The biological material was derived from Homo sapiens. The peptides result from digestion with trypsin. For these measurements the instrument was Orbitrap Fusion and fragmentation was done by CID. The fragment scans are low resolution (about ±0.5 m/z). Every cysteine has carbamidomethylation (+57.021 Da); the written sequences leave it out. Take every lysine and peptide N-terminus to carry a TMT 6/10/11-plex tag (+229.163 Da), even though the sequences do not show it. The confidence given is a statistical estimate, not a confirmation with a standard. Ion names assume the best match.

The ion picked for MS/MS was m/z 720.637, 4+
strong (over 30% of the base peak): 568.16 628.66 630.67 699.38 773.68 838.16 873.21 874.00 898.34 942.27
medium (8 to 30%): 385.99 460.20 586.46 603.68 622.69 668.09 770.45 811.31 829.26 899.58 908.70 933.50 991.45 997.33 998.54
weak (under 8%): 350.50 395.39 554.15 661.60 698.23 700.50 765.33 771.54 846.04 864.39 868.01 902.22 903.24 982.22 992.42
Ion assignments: 395.39 y4++, 460.20 y5++ +E, 630.67 y8++ +IVE, 773.68 y11++ +NGD, 838.16 y12++ +E, 873.21 y13++ +A, 942.27 y14++ +H, 628.66 y14+++, 991.45 y15++ +V, 661.60 y15+++, 846.04 y21+++, 586.46 b4, 699.38 b5 +L, 770.45 b6 +A, 898.34 b7 +Q, 997.33 b8 +V, 603.68 b10++ +HA, 668.09 b11++ +E, 811.31 b14++ +NGD, 864.39 y13-H2O++, 568.16 b9++ or b4-H2O, 700.50 b5 isotope, 771.54 b6 isotope
Likeliest peptide: DLGALAQVHAENGDIVEEEQKR
Conf.: 0.99
PTMs: only the fixed ones; Bond coverage: 12 of 21; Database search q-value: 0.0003; Protein: Dihydropyrimidinase-related protein 4 (DPYSL4, O14531); Order taken from the database: L2-A4, N12-D14, I15-E17, E19-R22